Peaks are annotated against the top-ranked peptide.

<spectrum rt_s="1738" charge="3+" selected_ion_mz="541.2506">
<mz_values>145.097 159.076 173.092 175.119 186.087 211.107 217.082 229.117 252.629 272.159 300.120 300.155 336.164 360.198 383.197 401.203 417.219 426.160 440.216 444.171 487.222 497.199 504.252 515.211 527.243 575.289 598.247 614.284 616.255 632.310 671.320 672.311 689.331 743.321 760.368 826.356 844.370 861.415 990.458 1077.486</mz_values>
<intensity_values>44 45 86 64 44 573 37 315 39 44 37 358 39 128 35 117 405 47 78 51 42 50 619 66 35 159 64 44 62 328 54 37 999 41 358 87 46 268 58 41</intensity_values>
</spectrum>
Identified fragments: {"145.097": "int AT-CO", "159.076": "int TG", "173.092": "int AT", "175.119": "y1", "186.087": "int AGG", "211.107": "b2-H2O", "217.082": "int SE", "229.117": "b2", "252.629": "y6 2+", "272.159": "a3", "300.155": "b3", "336.164": "y9-H2O 2+", "360.198": "y4", "401.203": "b4", "417.219": "y5", "440.216": "b5-H2O", "487.222": "y6-NH3", "504.252": "y6", "527.243": "b6-H2O", "575.289": "y7", "632.310": "y8", "671.320": "y9-H2O", "689.331": "y9", "743.321": "b8-H2O", "760.368": "y10", "844.370": "b9-H2O", "861.415": "y11", "990.458": "y12", "1077.486": "y13"}
Proposed peptide: (+42.01)-SVATGSSETAGGASGGGAR
How sure: confident, 99%
Formula: C62H104N22O29 | Cleavages seen: 14 of 18 | Residues the ladder does not order: S1-V2, G5-S6, G16-A18

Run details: Sample organism: Homo sapiens. enzyme=trypsin. MS/MS fragmentation: HCD.